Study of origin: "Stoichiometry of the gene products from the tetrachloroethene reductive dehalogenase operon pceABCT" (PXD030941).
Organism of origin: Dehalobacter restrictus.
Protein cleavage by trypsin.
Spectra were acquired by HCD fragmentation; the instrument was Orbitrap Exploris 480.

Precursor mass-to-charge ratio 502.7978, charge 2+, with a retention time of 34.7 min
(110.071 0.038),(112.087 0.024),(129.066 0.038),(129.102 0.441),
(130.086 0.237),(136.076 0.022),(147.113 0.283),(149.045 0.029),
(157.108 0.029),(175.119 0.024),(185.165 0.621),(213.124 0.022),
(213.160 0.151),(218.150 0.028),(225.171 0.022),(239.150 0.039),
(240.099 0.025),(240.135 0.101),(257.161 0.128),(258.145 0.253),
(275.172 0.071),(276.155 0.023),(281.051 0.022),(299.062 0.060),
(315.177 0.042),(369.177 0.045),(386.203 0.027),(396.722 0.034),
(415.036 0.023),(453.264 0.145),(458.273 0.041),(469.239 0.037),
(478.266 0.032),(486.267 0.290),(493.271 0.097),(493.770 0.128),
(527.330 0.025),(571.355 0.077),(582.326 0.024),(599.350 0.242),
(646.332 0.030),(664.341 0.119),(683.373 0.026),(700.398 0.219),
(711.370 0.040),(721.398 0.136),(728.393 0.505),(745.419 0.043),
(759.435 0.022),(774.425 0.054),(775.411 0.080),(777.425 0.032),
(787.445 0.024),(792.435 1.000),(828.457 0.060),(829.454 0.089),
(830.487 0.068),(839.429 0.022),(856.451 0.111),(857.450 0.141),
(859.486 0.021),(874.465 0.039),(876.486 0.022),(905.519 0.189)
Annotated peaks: 147.113 = y1; 218.150 = y2; 478.266 = y4; 721.398 = y6; 792.435 = y7; 396.722 = y7++; 905.519 = y8; 453.264 = y8++; 213.160 = b2; 527.330 = b5; 787.445 = b7; 129.102 = y1-H2O; 130.086 = y1-NH3; 774.425 = y7-H2O; 775.411 = y7-NH3; 185.165 = a2; 315.177 = internal-ASR; 112.087 = R-NH3 immonium; 136.076 = Y immonium
Top hit: VIASRPYAK, very strong
Formula: C46H77N13O12 | Calculated monoisotopic mass: 1003.5815 Da | Bonds covered: 6 of 8 | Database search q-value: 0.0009 | Protein: ATP synthase gamma chain (atpG, A0A857DMZ6) | Organism: Dehalobacter restrictus | Order not shown by the fragments: S4-R5, P6-Y7